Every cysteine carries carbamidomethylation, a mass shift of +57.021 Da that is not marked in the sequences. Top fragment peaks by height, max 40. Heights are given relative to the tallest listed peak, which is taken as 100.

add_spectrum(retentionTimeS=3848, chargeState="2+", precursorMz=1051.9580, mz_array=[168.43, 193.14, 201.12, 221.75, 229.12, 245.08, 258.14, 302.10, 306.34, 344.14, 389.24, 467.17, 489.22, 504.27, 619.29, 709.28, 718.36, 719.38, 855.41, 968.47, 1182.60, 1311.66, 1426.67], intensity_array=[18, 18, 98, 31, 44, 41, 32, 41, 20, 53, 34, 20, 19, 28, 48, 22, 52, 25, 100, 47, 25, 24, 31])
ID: DLDEGM[+15.9949]DEDVIHVDDLEK, 99%
Modifications: oxidation on M6
Chemical formula: C86H135N21O38S
Precursor mass error: +0.8 ppm
Bond coverage: 7 of 17
Source protein: DNA-directed RNA polymerase subunit beta (rpoB, Q04IK6)
Protein positions: 1152-1169
Measured neutral mass: 2101.901 Da
Residues the ladder does not order: D1-L2, E4-M6, D7-E8, D9-H12, V13-D14, L16-K18
Fragment assignments:
ion	m/z
a2	201.12
b2	229.12
int(DE)	245.08
y2-H2O	258.14
b3	344.14
y3	389.24
y4	504.27
y6	718.36
y10	1182.60
y12	1426.67

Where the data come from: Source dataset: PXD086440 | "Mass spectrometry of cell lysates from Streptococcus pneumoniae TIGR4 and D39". Organisms in this study: Streptococcus pneumoniae TIGR4 and Streptococcus pneumoniae D39. Experimental condition: strain: TIGR4; genotype: wild type; material: cell lysate; extract: size-exclusion fractions 4-5, >10 kDa, SDS-PAGE band. Digested with trypsin. For these measurements the instrument was Q Exactive HF.